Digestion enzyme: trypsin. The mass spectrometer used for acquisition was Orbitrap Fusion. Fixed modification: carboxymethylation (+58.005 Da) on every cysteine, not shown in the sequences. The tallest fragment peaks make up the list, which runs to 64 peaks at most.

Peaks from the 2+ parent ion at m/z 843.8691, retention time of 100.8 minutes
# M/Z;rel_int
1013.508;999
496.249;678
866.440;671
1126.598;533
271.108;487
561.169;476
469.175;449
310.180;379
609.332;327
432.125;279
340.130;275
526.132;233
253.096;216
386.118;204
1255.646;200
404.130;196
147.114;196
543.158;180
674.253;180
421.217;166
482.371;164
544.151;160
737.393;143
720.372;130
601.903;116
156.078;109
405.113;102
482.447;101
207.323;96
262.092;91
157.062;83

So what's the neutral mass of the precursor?
1685.724 Da, which is the difference m/z − 1.00728 multiplied by 2.

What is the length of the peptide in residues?
13 residues in total.

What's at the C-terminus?
Lysine (K).

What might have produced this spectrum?
1. [Formyl]-QNCELFEQLGEYK	high

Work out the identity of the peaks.
147.11 y1, 157.06 b1, 253.10 b2-H2O, 271.11 b2, 310.18 y2, 404.13 a3, 405.11 internal-NCE, 421.22 y3-H2O, 432.13 b3, 496.25 y4, 543.16 b4-H2O, 561.17 b4, 609.33 y5, 674.25 b5, 720.37 y6-NH3, 737.39 y6, 866.44 y7, 1013.51 y8, 1126.60 y9, 1255.65 y10

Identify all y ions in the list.
y1, y2, y4, y5, y6, y7, y8, y9 and y10.

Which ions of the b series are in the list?
b1, b2, b3, b4 and b5.

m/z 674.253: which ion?
The ion b5 gives the peak at m/z 674.253; it corresponds to the first 5 residues (QNCEL), charge 1+.